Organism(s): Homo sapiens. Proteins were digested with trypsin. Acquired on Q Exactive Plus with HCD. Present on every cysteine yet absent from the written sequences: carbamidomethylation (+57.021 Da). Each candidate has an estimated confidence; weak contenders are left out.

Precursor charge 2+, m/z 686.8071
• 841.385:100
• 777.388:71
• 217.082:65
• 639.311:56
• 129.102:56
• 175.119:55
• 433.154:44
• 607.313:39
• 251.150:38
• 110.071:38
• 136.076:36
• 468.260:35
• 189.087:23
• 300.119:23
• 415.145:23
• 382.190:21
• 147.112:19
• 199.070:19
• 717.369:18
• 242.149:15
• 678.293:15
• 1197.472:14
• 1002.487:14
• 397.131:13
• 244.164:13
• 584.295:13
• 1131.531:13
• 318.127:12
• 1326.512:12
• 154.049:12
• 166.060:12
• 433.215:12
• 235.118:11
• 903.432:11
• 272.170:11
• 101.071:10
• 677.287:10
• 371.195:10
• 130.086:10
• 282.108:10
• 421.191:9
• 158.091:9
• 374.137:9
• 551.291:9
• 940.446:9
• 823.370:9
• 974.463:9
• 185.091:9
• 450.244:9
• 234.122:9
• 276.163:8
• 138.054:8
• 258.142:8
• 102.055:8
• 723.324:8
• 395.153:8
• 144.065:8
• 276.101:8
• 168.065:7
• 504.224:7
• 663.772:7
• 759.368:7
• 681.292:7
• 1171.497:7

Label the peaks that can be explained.
102.055 Imm-E; 110.071 Imm-H; 129.102 y1-H2O; 130.086 y1-NH3; 147.112 y1; 189.087 a2; 199.070 b2-H2O; 217.082 b2; 300.119 b3-H2O; 318.127 b3; 374.137 internal-PEM[Oxidation]; 415.145 b4-H2O; 421.191 y7^2; 433.154 b4; 450.244 y4-H2O; 468.260 y4; 551.291 y5-CH4SO; 678.293 precursor-NH3^2; 777.388 y7-CH4SO; 823.370 y7-H2O; 841.385 y7; 940.446 y8

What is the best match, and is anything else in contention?
DTTDVPEM[Oxidation]PHSK (prob. 0.99)